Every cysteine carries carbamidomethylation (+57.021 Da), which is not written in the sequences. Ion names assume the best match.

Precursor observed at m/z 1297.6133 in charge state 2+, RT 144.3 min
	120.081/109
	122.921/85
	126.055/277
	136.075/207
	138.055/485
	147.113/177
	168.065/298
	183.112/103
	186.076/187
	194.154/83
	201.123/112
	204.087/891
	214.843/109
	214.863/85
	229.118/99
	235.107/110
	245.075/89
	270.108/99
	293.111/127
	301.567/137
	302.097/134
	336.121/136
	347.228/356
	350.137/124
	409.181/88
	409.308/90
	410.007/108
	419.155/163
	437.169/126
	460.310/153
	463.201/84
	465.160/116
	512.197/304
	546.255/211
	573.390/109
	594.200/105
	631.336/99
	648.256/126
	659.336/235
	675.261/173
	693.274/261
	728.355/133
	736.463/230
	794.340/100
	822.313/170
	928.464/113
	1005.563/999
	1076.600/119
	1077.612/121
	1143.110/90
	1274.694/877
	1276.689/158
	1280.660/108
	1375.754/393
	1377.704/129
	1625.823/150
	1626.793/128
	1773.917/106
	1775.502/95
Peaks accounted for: 147.113 = y1 | 347.228 = y3 | 460.310 = y4 | 573.390 = y5 | 736.463 = y6 | 1005.563 = y9 | 1076.600 = y10 | 1274.694 = y12 | 1375.754 = y13 | 1625.823 = y15 | 229.118 = b2 | 693.274 = b6 | 822.313 = b7 | 512.197 = b5-H2O | 675.261 = b6-H2O | 201.123 = a2 | 235.107 = internal FS | 245.075 = internal ED | 270.108 = internal PGD | 293.111 = internal YE | 302.097 = internal EDG | 336.121 = internal DGY | 350.137 = internal GYE | 465.160 = internal EDGY | 546.255 = internal PGDYL | 659.336 = internal PGDYLI | 120.081 = F immonium | 136.075 = Y immonium | 1077.612 = y10 M+1
Hits: {"EVEDGYEFSYTPTAPGDYLISIK": "99%"}
Mods: none | Monoisotopic mass: 2593.2112 Da | Share of listed intensity explained: 57% | Cleavages seen: 13 of 22 | From protein: Uncharacterized protein (DPMN_118122, A0A9D4JN80) | Observed mass: 2593.212 Da

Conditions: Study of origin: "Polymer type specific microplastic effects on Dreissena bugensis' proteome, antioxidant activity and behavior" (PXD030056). The biological material was derived from Dreissena rostriformis bugensis. Conditions of this sample: material: digestive gland. Protease for the digest: trypsin. Tandem mass spectra were obtained on Q Exactive HF-X.